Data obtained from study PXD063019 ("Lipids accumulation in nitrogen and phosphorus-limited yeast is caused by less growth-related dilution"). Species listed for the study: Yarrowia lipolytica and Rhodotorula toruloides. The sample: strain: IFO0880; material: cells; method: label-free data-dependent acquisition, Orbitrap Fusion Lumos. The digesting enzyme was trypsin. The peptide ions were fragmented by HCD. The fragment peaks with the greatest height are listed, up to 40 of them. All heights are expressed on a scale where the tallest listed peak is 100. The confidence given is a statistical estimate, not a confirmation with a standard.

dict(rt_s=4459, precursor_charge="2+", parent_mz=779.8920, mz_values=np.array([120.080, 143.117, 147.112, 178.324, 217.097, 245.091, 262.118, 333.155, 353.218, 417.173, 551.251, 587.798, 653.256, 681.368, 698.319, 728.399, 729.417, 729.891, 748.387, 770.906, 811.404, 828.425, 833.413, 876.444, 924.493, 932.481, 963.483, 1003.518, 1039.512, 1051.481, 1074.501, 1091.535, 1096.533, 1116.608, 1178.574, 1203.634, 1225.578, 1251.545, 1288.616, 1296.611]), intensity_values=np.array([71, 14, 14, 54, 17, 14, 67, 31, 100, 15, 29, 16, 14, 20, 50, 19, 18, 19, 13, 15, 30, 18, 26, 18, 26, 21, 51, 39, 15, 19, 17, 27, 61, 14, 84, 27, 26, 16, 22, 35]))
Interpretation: LD(-h2o)GLSQSQIDELMK
P(correct): 85%
Also possible: n/a
Formula: C66H111N17O24S
Calculated monoisotopic mass: 1557.7709 Da
Mass error: -0.9 ppm
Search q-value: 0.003
Annotated peaks:
m/z 1178.574: y10
m/z 963.483: y8
m/z 811.404: b8
m/z 1091.535: y9
m/z 924.493: b9
m/z 876.444: y7
m/z 1074.501: y9-NH3
m/z 1039.512: b10
m/z 147.112: y1
m/z 748.387: y6